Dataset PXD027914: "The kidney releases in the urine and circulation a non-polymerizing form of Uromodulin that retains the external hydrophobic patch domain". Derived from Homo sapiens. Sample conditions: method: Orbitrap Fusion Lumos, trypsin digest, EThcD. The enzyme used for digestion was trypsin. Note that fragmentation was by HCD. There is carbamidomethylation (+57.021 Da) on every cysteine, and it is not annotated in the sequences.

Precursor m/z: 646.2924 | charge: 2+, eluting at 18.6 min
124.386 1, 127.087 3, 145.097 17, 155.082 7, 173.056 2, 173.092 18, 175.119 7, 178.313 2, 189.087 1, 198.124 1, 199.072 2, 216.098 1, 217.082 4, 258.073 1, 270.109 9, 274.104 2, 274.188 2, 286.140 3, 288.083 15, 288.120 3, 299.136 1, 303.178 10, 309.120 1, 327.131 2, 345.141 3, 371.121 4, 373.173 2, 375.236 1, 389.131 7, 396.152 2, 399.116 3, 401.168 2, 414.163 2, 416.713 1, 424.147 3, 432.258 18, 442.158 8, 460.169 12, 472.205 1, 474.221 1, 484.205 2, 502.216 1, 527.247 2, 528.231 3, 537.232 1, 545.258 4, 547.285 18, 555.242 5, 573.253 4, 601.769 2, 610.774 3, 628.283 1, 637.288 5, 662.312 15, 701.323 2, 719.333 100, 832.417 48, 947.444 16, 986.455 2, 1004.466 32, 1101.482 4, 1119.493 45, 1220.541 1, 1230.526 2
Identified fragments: y7 719.333, y8 832.417, y11 1119.493, y10 1004.466, y5 547.285, b2 173.092, y4 432.258, a2 145.097, y9 947.444, y6 662.312, int(DGD) 288.083, b5 460.169, b3-H2O 270.109, b5-H2O 442.158, int(TDGD) 389.131, b2-H2O 155.082, y1 175.119, precursor-H2O 2+ 637.288, b6-H2O 555.242, int(TD) 217.082, y11-H2O 1101.482, a6 545.258, b6 573.253, int(GDL) 286.140, b4 345.141, y12 2+ 610.774, b3 288.120, int(TDG) 274.104, int(DG) 173.056, int(DGDL) 401.168, y12-H2O 2+ 601.769, y7-H2O 701.323, y2 274.188, int(N[Deamidated]GTV) 373.173, int(TD-H2O) 199.072, b4-H2O 327.131, y10-H2O 986.455, y8 2+ 416.713, y3 375.236, y9 2+ 474.221, int(TD-CO) 189.087, y12 1220.541
Putative IDs:
1. ATDGDLGDN[Deamidated]GTVR 99%
Modified residues: deamidation on N9; Formula: C50H82N16O24; Precursor error: +1.1 ppm; Bond coverage: 12 of 12; Species: Homo sapiens; Order not fixed by the main ion series: none